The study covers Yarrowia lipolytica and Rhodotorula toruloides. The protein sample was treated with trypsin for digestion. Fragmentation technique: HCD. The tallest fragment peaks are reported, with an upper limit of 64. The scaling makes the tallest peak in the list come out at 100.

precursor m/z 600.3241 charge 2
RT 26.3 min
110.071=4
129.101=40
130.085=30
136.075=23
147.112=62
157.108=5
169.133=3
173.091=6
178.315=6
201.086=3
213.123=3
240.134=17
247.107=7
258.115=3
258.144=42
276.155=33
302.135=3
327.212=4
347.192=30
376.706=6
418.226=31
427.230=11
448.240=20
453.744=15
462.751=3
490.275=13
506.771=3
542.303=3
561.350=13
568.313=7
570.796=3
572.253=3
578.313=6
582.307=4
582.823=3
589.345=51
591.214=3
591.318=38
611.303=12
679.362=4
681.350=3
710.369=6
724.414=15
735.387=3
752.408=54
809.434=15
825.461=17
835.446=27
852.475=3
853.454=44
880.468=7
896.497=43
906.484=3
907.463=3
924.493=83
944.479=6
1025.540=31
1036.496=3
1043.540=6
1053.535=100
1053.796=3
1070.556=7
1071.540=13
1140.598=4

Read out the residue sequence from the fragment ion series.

At charge 2+, a precursor m/z of 600.3241 gives a neutral mass of 1198.634 Da.

y series | from C-terminus | start H2O + H+ (19.018):
y1 147.112: +128.094 = K
y2 276.155: +129.043 = possibly E
y3 347.192: +71.037 = A
y4 448.240: +101.048 = T
y5 611.303: +163.063 = Y
y6 710.369: +99.066 = V
y8 944.479: +234.110 = a gap consistent with A + Y, or F + S, or H + P
y9 1043.540: +99.061 = V
Step from the final y ion to the whole peptide (MH+): 156.10 = R

b-ion ladder, read starting at the N-terminus, from a single proton (1.007):
b(n) 327.212: +326.205 = a gap of unknown composition
b(n) 490.275: +163.063 = Y
b(n) 589.345: +99.070 = V
b(n) 752.408: +163.063 = Y
b(n) 853.454: +101.046 = T
b(n) 924.493: +71.039 = A
b(n) 1053.535: +129.042 = possibly E
Gap between the last b ion and the whole peptide (MH+, less water): 128.10 = K

Across the two ladders, b 327.212 to the complement of y 944.479: 71.04 = A

Reading, N- to C-terminus: RVAYVYTA[gap 129.042]K (unresolved stretches are given as masses).

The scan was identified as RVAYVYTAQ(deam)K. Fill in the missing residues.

Gap 129.042 -> Q(deam) (129.043)
Whole peptide: calculated 1198.635 Da, measured 1198.634.

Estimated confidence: 0.99
Explained peaks:
ion	m/z
y1-H2O	129.101
y1-NH3	130.085
immonium Y	136.075
y1	147.112
TA internal	173.091
AQ(deam) internal	201.086
y2-H2O	258.144
y2	276.155
TAQ(deam) internal	302.135
b3	327.212
y3	347.192
b6²⁺	376.706
b7-H2O²⁺	418.226
b7²⁺	427.230
y4	448.240
b8-H2O²⁺	453.744
b8²⁺	462.751
b4	490.275
a5	561.350
b5	589.345
precursor-H2O²⁺	591.318
y5	611.303
y6	710.369
a6	724.414
b6-NH3	735.387
b6	752.408
a7	825.461
b7-H2O	835.446
b7	853.454
a8	896.497
b8-H2O	906.484
b8-NH3	907.463
b8	924.493
y8	944.479
a9	1025.540
y9	1043.540
b9	1053.535